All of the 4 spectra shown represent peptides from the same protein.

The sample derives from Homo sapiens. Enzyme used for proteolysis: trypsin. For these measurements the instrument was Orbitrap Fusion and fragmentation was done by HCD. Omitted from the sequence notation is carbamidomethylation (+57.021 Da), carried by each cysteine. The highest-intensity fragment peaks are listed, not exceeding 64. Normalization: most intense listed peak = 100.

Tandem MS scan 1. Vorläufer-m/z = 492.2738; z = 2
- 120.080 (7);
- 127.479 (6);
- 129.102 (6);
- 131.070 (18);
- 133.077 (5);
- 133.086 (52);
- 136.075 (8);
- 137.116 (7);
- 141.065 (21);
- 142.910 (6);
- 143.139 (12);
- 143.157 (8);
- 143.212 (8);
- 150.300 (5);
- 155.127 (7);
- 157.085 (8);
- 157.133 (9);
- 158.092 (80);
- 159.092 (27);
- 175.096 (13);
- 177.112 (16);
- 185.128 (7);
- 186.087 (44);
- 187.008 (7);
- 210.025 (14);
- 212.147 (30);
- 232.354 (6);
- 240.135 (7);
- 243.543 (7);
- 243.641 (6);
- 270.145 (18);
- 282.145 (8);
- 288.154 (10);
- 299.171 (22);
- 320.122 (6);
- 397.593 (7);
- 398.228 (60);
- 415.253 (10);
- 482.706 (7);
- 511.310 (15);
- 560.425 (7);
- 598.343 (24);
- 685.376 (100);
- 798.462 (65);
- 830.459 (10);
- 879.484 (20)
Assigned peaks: 155.127 is y1 | 212.147 is y2 | 398.228 is y3 | 511.310 is y4 | 598.343 is y5 | 685.376 is y6 | 798.462 is y7 | 186.087 is b2 | 299.171 is b3 | 137.116 is y1-H2O | 282.145 is b3-NH3 | 158.092 is a2 | 157.133 is internal-AL-CO | 185.128 is internal-AL | 270.145 is internal-LSS-H2O | 288.154 is internal-LSS | 159.092 is W immonium
Top hit: NALSSLWGK[Label:13C(6)15N(2)] (prob. 0.99)

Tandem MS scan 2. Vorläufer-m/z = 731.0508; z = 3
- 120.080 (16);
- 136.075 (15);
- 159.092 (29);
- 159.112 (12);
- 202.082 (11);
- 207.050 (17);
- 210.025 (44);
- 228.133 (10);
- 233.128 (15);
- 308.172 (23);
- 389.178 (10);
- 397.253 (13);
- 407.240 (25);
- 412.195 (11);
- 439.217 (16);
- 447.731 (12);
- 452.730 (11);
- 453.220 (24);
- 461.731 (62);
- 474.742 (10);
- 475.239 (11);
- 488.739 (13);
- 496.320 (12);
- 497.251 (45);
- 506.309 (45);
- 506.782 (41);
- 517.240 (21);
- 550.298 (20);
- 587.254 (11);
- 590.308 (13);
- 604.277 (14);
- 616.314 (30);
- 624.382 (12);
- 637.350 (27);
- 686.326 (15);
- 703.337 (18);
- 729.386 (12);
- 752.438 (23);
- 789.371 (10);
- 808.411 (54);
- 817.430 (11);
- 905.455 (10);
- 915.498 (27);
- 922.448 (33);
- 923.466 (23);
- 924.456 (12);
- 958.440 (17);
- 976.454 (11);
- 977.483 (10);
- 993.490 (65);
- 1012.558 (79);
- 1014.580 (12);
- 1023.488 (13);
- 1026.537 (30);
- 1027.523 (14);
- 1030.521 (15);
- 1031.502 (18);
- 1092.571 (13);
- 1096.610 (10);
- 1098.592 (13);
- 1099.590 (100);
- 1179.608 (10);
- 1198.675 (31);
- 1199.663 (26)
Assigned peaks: 397.253 is y3 | 496.320 is y4 | 624.382 is y5 | 752.438 is y6 | 915.498 is y7 | 1012.558 is y8 | 506.782 is y8 2+ | 1099.590 is y9 | 550.298 is y9 2+ | 308.172 is b3 | 407.240 is b4 | 506.309 is b5 | 637.350 is b6 | 808.411 is b8 | 922.448 is b9 | 461.731 is b9 2+ | 993.490 is b10 | 497.251 is b10 2+ | 1092.571 is b11 | 1179.608 is b12 | 590.308 is b12 2+ | 1030.521 is y19-H2O 2+ | 452.730 is b9-H2O 2+ | 453.220 is b9-NH3 2+ | 488.739 is b10-NH3 2+ | 228.133 is internal-QV | 517.240 is internal-PYQQ | 616.314 is internal-PYQQV | 136.075 is Y immonium
Top hit: LGHVVMGNNAVSPYQQVIEK[Label:13C(6)15N(2)] (prob. 0.99)

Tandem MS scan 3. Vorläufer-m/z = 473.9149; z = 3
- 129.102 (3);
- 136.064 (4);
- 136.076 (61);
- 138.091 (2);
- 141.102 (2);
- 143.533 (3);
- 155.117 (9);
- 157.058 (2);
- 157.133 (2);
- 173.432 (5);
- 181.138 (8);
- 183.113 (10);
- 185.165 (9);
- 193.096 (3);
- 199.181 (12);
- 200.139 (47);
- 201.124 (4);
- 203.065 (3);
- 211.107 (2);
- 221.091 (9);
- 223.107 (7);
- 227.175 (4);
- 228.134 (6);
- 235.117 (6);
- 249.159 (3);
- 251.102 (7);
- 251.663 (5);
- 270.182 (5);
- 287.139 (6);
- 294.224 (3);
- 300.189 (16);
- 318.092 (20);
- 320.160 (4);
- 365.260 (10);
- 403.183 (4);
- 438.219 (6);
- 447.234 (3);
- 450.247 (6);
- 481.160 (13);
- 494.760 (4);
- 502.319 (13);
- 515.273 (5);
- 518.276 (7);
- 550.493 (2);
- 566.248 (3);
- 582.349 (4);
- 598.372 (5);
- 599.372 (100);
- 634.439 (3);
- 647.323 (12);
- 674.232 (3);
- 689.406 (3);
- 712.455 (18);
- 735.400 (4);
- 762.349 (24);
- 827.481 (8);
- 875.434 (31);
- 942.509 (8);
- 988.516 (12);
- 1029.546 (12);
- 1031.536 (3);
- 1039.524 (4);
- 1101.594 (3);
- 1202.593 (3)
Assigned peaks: 181.138 is y1 | 294.224 is y2 | 365.260 is y3 | 502.319 is y4 | 251.663 is y4 2+ | 599.372 is y5 | 300.189 is y5 2+ | 712.455 is y6 | 827.481 is y7 | 942.509 is y8 | 1029.546 is y9 | 515.273 is y9 2+ | 228.134 is b2 | 582.349 is y5-NH3 | 211.107 is b2-NH3 | 200.139 is a2 | 203.065 is internal-SD | 223.107 is internal-YS-CO | 235.117 is internal-PH | 251.102 is internal-YS | 318.092 is internal-SDD | 136.076 is Y immonium
Top hit: NLYSDDIPHALR[Label:13C(6)] (prob. 0.99)

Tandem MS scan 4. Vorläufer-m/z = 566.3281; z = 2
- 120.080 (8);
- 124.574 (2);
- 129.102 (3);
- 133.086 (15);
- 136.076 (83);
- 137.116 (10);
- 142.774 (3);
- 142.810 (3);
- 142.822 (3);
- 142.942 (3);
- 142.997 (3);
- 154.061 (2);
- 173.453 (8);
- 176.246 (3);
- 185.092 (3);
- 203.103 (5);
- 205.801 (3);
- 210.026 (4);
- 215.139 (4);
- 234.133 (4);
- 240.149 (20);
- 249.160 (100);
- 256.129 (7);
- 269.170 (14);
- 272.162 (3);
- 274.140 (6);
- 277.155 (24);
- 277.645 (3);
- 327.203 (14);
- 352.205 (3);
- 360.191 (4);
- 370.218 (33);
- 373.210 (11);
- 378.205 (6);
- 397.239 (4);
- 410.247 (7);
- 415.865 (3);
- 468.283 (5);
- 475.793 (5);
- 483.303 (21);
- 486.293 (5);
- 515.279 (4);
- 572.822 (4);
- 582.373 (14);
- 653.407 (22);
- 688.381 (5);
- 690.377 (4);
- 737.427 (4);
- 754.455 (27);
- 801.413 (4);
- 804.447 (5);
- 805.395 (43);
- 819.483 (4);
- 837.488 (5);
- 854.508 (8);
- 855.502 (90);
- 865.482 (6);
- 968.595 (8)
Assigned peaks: 269.170 is y2 | 370.218 is y3 | 483.303 is y4 | 582.373 is y5 | 653.407 is y6 | 327.203 is y6 2+ | 754.455 is y7 | 855.502 is y8 | 968.595 is y9 | 277.155 is b2 | 378.205 is b3 | 137.116 is y1-H2O | 352.205 is y3-H2O | 737.427 is y7-NH3 | 837.488 is y8-H2O | 475.793 is y9-H2O 2+ | 360.191 is b3-H2O | 249.160 is a2 | 185.092 is internal-TT-H2O | 203.103 is internal-TT | 215.139 is internal-LT | 256.129 is internal-TTA-H2O | 272.162 is internal-TAV | 274.140 is internal-TTA | 373.210 is internal-TTAV | 136.076 is Y immonium
Top hit: YLTTAVITNK[Label:13C(6)15N(2)] (prob. 0.99)

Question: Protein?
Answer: Eukaryotic translation initiation factor 3 subunit E (EIF3E, P60228).

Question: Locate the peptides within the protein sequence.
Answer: NLYSDDIPHALR (60-71), NALSSLWGK (164-172), YLTTAVITNK (256-265), LGHVVMGNNAVSPYQQVIEK (388-407).

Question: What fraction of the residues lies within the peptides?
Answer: The coverage comes to 51 of 445 residues, or 11%.